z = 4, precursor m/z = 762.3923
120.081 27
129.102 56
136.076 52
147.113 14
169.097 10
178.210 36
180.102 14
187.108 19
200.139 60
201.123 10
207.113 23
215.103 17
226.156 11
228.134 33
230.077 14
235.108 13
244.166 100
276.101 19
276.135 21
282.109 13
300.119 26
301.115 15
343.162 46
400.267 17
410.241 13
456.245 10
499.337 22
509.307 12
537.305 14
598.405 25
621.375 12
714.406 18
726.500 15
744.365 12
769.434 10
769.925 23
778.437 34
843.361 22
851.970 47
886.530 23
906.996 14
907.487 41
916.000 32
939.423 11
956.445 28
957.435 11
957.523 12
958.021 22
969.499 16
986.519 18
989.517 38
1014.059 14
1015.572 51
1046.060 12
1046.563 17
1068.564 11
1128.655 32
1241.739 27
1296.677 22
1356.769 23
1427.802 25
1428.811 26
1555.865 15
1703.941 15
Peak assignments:
147.113  y1+
244.166  y2+
400.267  y3+
499.337  y4+
598.405  y5+
200.139  y5+++
726.500  y6+
886.530  y7+
1015.572  y8+
1128.655  y9+
1241.739  y10+
621.375  y10++
1356.769  y11+
1427.802  y12+
714.406  y12++
1555.865  y13+
778.437  y13++
851.970  y14++
916.000  y15++
989.517  y16++
1046.060  y17++
215.103  b2+
843.361  b9+
956.445  b10+
129.102  y1-H2O+
226.156  y2-H2O+
769.434  y13-H2O++
769.925  y13-NH3++
906.996  y15-H2O++
907.487  y15-NH3++
957.523  y16-CH4SO++
1014.059  y17-CH4SO++
939.423  b10-NH3+
187.108  a2+
228.134  internal NL
230.077  internal DGG
276.101  internal M(+15.99)Q
276.135  internal QF
301.115  internal DGGA
120.081  Imm-F
957.435  b10+ 13C
958.021  y16-CH4SO++ 13C
1046.563  y17++ 13C
1428.811  y12+ 13C
Rank 1: VDGGASQNNLLM(+15.99)QFQADLLEC(+57.02)KVVRPK [99%]
Chemical formula: C130H216N38O42S2 | Theoretical neutral mass: 3045.5376 Da | Bond coverage: 19 of 26 | Precursor neutral mass: 3045.540 Da

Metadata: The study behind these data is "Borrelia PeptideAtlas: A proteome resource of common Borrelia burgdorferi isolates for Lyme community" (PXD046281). The sample analysed here came from Borreliella burgdorferi. Recorded for this sample: run type: fraction series; strain: B31-5A4; extract: total proteome, high pH reversed-phase fractionation; fraction: fraction 13.